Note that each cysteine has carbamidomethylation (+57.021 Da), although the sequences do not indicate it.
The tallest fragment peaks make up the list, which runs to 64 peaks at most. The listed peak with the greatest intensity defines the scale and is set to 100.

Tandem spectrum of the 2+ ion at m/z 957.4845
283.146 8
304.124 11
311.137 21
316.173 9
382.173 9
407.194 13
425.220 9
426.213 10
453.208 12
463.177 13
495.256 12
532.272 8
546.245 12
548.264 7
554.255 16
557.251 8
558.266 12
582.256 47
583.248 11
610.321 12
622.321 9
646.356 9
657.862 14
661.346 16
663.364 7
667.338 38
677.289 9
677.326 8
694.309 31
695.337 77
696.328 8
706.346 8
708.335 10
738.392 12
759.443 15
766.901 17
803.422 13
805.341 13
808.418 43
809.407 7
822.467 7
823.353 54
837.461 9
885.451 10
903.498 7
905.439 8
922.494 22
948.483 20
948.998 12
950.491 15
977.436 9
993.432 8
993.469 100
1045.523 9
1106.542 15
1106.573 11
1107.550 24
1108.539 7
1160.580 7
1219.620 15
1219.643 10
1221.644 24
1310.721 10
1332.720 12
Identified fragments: 993.469 (y8+), 695.337 (b6+), 823.353 (y6+), 582.256 (b5+), 808.418 (b7+), 667.338 (a6+), 694.309 (y5+), 311.137 (b2+), 948.483 (prec-H2O++), 766.901 (y13++), 554.255 (a5+), 1106.542 (y9+), 657.862 (y11-H2O++), 805.341 (y6-H2O+), 1332.720 (y11+), 610.321 (y10++), 453.208 (b4+), 426.213 (y3+), 1219.643 (y10+), 382.173 (b3+), 677.289 (y5-NH3+), 677.326 (b6-H2O+), 283.146 (a2+), 557.251 (y4+), 903.498 (b8-H2O+)
Top hit: FYAAEIILGLEHMHNR
Reliability: almost certain
Modified residues: none | Formula: C87H132N24O23S | Monoisotopic mass: 1912.9618 Da | Error: -3.8 ppm | Matched intensity: 58% | Bond coverage: 11 of 15 | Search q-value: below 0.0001 | Source protein: Beta-adrenergic receptor kinase 1 (GRK2, P25098) | Location: 296-311

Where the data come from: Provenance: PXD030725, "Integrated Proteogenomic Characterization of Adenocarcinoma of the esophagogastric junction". The sample material stems from Homo sapiens. Sample conditions: material: esophagogastric junction tissue. Proteins were digested with trypsin. Instrument | autoflex.